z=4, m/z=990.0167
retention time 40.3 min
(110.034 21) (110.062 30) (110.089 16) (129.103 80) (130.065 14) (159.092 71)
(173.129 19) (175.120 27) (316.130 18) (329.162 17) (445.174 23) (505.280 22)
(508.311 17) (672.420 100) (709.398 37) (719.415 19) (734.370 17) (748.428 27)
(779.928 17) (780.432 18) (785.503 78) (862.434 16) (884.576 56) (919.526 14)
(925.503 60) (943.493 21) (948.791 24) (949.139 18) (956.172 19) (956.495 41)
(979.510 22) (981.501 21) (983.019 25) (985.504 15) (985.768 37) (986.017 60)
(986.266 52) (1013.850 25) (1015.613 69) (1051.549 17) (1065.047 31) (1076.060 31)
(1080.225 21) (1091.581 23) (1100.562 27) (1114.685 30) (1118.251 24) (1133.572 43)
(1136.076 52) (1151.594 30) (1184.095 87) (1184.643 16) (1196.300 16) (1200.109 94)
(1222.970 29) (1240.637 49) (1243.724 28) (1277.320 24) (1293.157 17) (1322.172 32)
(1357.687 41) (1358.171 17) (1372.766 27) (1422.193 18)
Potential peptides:
- KYNVTLSLGDGLRPGAGADAGDAAQWEEVMVLGQLAKR, 0.90
Modified residues: none | Elemental formula: C172H278N50O55S | Precursor error: +4.1 ppm | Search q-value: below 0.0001 | From protein: Phosphomethylpyrimidine synthase (thiC, Q72C73) | Protein positions: 219-256 | Neutral mass: 3956.038 Da | Stretches of unproven order: K1-V4, T5-L6, S7-L8, G9-D10, G11-R13, P14-D19, A20-D22, G33-K37
Interpreted peaks: 159.092 (imm. W) | 175.120 (y1) | 316.130 (int. WE) | 445.174 (int. WEE) | 505.280 (b4) | 508.311 (y9 2+) | 672.420 (y6) | 709.398 (b13 2+) | 719.415 (b6) | 779.928 (y13 2+) | 780.432 (y13 2+ 13C) | 785.503 (y7) | 862.434 (b26 3+) | 884.576 (y8) | 919.526 (b8) | 943.493 (b19 2+) | 956.172 (y28 3+) | 981.501 (b29 3+) | 985.504 (parent-H2O 4+) | 985.768 (parent-NH3 4+) | 986.017 (parent-NH3 4+ 13C) | 986.266 (parent-NH3 4+ 13C2) | 1015.613 (y9) | 1065.047 (b22 2+) | 1080.225 (y32 3+) | 1091.581 (b10) | 1100.562 (b23 2+) | 1114.685 (y10) | 1136.076 (b24 2+) | 1151.594 (y34 3+) | 1200.109 (b25 2+) | 1243.724 (y11) | 1293.157 (b26 2+) | 1357.687 (b27 2+) | 1372.766 (y12) | 1422.193 (b28 2+)

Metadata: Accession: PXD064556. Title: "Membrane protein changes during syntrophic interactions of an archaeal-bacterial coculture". The study's record names Nitratidesulfovibrio vulgaris str. Hildenborough and Methanococcus maripaludis S2. The peptides result from digestion with trypsin. Recorded with HCD fragmentation (instrument: Orbitrap Exploris 480).